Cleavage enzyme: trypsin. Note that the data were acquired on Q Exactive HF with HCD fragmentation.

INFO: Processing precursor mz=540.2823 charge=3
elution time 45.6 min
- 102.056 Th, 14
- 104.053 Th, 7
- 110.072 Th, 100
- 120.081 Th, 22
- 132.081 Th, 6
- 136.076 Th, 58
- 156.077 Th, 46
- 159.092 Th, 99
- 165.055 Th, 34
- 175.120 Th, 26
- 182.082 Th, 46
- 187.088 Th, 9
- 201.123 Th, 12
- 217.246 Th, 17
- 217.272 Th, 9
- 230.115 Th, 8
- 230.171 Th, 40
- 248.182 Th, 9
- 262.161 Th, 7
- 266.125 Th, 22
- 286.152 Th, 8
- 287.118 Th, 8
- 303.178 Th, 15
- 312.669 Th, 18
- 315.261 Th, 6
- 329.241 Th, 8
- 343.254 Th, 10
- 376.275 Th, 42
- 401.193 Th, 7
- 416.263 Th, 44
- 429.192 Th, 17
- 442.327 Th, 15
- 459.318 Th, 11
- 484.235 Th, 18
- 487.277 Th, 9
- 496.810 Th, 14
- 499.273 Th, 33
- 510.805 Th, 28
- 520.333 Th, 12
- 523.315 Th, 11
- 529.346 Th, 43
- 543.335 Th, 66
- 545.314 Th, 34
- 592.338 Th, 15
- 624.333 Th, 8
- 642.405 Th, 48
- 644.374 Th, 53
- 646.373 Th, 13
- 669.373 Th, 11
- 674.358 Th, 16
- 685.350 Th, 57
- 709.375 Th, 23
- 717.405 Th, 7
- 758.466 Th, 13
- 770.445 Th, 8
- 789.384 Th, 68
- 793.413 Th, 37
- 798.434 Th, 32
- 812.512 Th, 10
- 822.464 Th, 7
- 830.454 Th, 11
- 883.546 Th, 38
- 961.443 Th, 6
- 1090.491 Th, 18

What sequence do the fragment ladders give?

The precursor, m/z 540.2823 with charge state 3+, has neutral mass 1617.825 Da.

Beginning at water plus a proton (19.018), read the y ions from the C-terminus:
y1 175.120: +156.102 = R
y2 303.178: +128.058 = Q
y3 416.263: +113.085 = L/I
y4 529.346: +113.083 = L/I
y5 644.374: +115.028 = D
y6 830.454: +186.080 = W
What remains between the final y ion and the whole peptide (MH+)? 788.38 = residues left unassigned

b ladder, starting at 1.007 for a proton, read from the N-terminus:
b1 343.254: +342.247 = L/I with the terminal +229.16
b3 545.314: +202.060 = perhaps A + M, or D + S (order unknown)
b4 674.358: +129.044 = E
b5 789.384: +115.026 = D
b7 1090.491: +301.107 = perhaps D + W (order unknown)

These steps get as far as [+229.1629]-L(202.060 Da)EDWDLLQR, leaving the gaps open. L is written for L/I.

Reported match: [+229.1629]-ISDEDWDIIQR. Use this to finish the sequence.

SD accounts for the 202.060 gap (calc. 202.059).
Its calculated mass is 1617.820 Da, and the precursor gives 1617.825.

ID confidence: firm
Peak annotations: y1 175.120, y2 303.178, y3 416.263, y4 529.346, y5 644.374, y6 830.454, b1 343.254, b3 545.314, b4 674.358, b5 789.384, b7 1090.491, y2-NH3 286.152, a1 315.261, imm. E 102.056, imm. W 159.092, intact tag 230.171